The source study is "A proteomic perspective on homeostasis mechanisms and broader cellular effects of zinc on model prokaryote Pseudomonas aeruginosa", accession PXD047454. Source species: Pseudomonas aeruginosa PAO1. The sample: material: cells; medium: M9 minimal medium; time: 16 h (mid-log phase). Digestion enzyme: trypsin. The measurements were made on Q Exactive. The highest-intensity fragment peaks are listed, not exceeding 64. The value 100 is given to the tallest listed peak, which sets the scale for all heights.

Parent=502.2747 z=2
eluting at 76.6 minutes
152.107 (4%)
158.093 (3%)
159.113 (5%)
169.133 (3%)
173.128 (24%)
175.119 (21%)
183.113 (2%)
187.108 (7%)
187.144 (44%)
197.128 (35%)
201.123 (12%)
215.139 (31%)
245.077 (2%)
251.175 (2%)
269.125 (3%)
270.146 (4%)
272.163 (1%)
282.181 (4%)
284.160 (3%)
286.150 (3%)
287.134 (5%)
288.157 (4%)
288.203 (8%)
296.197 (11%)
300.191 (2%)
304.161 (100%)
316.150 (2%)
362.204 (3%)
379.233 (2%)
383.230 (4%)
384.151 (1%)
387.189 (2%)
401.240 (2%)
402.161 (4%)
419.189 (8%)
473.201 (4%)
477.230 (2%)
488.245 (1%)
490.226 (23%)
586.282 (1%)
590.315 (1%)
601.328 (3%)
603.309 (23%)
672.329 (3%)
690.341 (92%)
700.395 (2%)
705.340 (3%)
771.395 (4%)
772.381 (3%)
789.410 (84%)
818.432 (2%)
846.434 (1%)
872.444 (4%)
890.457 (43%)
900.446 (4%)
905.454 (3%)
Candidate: ITVSLADER, probability 0.99
PTMs: none; Theoretical neutral mass: 1002.5346 Da; Precursor mass error: +0.3 ppm; Intensity explained: 90%; Bond coverage: 8 of 8; Protein's organism: Pseudomonas aeruginosa
Marked peaks:
- y1-NH3, 158.093
- int TV-CO, 173.128
- y1, 175.119
- int TV-H2O, 183.113
- a2, 187.144
- b2-H2O, 197.128
- int TV, 201.123
- b2, 215.139
- int DE, 245.077
- int TVS-H2O, 270.146
- int SLA, 272.163
- y2-H2O, 286.150
- y2-NH3, 287.134
- int TVS, 288.157
- b3-H2O, 296.197
- y2, 304.161
- b4-H2O, 383.230
- int SLAD, 387.189
- b4, 401.240
- y3-NH3, 402.161
- y3, 419.189
- y4-NH3, 473.201
- y4, 490.226
- y5-NH3, 586.282
- y5, 603.309
- y6-H2O, 672.329
- y6, 690.341
- y7-H2O, 771.395
- y7-NH3, 772.381
- y7, 789.410
- y8-H2O, 872.444
- y8, 890.457
Likely also present: VSIDLDGTGK, 2+, precursor 502.77. Ions: b2 187.108, b3 300.191, y4 362.204, y5 477.230, y6 590.315, y7 705.340, y9 905.454